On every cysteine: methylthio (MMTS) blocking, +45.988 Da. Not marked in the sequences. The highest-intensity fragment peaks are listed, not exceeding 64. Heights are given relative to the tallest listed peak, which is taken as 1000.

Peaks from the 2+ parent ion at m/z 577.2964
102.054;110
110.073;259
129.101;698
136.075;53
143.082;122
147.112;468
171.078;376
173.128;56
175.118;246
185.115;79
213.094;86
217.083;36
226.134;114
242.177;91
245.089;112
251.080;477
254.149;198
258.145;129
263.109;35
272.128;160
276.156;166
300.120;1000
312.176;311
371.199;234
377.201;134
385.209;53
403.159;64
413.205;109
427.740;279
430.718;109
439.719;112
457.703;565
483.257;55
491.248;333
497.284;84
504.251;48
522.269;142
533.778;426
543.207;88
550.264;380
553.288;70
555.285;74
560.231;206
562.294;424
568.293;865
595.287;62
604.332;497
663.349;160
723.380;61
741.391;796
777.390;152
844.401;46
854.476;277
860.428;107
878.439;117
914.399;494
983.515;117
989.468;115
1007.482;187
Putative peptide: [Delta:H(2)C(2)]-SGELHLNTEK (medium)
Peaks accounted for:
102.05  Imm-E
110.07  Imm-H
129.10  y1-H2O
143.08  a2
147.11  y1
171.08  b2
258.15  y2-H2O
272.13  a3
276.16  y2
300.12  b3
371.20  y6(2+)
377.20  y3
385.21  a4
413.21  b4
427.74  y7(2+)
430.72  b8-H2O(2+)
439.72  b8(2+)
483.26  y8-H2O(2+)
491.25  y4
522.27  a5
550.26  b5
568.29  prec-H2O(2+)
604.33  y5
663.35  b6
723.38  y6-H2O
741.39  y6
777.39  b7
854.48  y7
860.43  b8-H2O
878.44  b8
983.52  y8
989.47  b9-H2O
1007.48  b9

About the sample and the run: The sample was taken from Heligmosomoides polygyrus bakeri. Conditions of this sample: material: excretory-secretory products; time: L4 stage (6 days post infection). The protease here was trypsin. Acquisition instrument: LTQ Orbitrap Elite.